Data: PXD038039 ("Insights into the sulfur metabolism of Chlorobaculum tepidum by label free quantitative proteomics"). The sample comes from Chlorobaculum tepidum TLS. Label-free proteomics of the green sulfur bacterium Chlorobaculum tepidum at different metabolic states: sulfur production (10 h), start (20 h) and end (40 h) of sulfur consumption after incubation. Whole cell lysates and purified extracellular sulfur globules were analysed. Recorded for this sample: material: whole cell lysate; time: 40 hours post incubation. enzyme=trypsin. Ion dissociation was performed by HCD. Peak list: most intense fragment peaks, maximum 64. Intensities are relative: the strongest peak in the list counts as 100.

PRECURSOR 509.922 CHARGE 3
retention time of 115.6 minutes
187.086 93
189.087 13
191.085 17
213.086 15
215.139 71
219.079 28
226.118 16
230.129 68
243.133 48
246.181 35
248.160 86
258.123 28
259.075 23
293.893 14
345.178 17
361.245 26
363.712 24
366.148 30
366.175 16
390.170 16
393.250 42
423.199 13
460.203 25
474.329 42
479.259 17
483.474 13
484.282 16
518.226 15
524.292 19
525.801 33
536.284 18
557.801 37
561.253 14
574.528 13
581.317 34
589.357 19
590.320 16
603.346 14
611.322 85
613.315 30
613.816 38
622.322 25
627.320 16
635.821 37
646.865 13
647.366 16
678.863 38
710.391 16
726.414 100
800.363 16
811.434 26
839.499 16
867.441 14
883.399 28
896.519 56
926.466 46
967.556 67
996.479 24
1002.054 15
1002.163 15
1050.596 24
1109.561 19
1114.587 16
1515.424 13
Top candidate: AWTDKDTVSMFVK (99%)
Modifications: none; Calculated mass: 1526.7439 Da; Bond coverage: 8 of 12; Species: Chlorobaculum tepidum; Order not fixed by the main ion series: A1-W2, T3-K5, V12-K13
Fragment ions:
246.181	y2 +VK
393.250	y3 +F
524.292	y4 +M
611.322	y5 +S
710.391	y6 +V
811.434	y7 +T
926.466	y8 +D
635.821	y11++ +TDK
258.123	b2 +AW
800.363	b7-H2O
230.129	a2
345.178	internal TDK
366.148	internal SMF
460.203	internal TDKD
Further peaks fit a co-eluting peptide: AVLEM(+15.99)AGIHDILTK, charge 3, m/z 509.61; its peaks: y2 248.160, y3 361.245, y4 474.329, y5 589.357, y6 726.414, y7 839.499, y8 896.519, y9 967.556, y10 1114.587